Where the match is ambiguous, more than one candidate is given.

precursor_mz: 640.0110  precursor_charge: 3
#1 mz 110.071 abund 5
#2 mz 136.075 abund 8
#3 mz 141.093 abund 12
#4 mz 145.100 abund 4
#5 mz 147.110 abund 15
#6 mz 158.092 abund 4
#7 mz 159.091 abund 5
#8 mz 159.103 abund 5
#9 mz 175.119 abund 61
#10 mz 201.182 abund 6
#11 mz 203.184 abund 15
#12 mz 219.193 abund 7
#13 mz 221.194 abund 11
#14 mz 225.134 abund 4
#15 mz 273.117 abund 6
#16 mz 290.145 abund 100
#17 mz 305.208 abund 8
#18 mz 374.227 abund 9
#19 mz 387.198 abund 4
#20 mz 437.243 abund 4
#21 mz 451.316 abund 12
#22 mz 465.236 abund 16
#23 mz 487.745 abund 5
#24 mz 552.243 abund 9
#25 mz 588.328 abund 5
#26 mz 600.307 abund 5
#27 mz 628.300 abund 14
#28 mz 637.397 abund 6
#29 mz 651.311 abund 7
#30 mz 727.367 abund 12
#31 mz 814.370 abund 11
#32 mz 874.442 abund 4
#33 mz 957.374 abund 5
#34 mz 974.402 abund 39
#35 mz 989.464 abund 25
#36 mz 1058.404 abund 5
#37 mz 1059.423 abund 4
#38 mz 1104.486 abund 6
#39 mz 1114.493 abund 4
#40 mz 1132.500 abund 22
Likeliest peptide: (+304.21)-GPEYGTTEAAWK(+304.21)
How sure: strong
Modified residues: an iTRAQ 8-plex tag on the N-terminus and an iTRAQ 8-plex tag on K12
Calculated monoisotopic mass: 1917.0094 Da
Source protein: Protein kinase C and casein kinase substrate in neurons protein 2 (C7M84_007727, A0A3R7M5X2)
Location: 72-83
Protein's organism: Penaeus vannamei
Precursor neutral mass: 1917.011 Da
Annotation:
#1 mz 110.071 abund 5 n/a
#2 mz 136.075 abund 8 immonium Y
#3 mz 141.093 abund 12 n/a
#4 mz 145.100 abund 4 n/a
#5 mz 147.110 abund 15 n/a
#6 mz 158.092 abund 4 n/a
#7 mz 159.091 abund 5 immonium W
#8 mz 159.103 abund 5 n/a
#9 mz 175.119 abund 61 n/a
#10 mz 201.182 abund 6 n/a
#11 mz 203.184 abund 15 n/a
#12 mz 219.193 abund 7 n/a
#13 mz 221.194 abund 11 n/a
#14 mz 225.134 abund 4 n/a
#15 mz 273.117 abund 6 n/a
#16 mz 290.145 abund 100 n/a
#17 mz 305.208 abund 8 n/a
#18 mz 374.227 abund 9 n/a
#19 mz 387.198 abund 4 n/a
#20 mz 437.243 abund 4 n/a
#21 mz 451.316 abund 12 y1
#22 mz 465.236 abund 16 n/a
#23 mz 487.745 abund 5 n/a
#24 mz 552.243 abund 9 n/a
#25 mz 588.328 abund 5 b3
#26 mz 600.307 abund 5 n/a
#27 mz 628.300 abund 14 n/a
#28 mz 637.397 abund 6 y2
#29 mz 651.311 abund 7 n/a
#30 mz 727.367 abund 12 n/a
#31 mz 814.370 abund 11 n/a
#32 mz 874.442 abund 4 n/a
#33 mz 957.374 abund 5 n/a
#34 mz 974.402 abund 39 n/a
#35 mz 989.464 abund 25 n/a
#36 mz 1058.404 abund 5 n/a
#37 mz 1059.423 abund 4 n/a
#38 mz 1104.486 abund 6 n/a
#39 mz 1114.493 abund 4 n/a
#40 mz 1132.500 abund 22 n/a

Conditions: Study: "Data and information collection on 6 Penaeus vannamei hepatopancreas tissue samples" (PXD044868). The sample material stems from Penaeus vannamei. Recorded for this sample: material: hepatopancreas; treatment: white spot syndrome virus infection; time: 12 h post infection. Protein cleavage by trypsin. The experiment used Q Exactive HF as its mass spectrometer.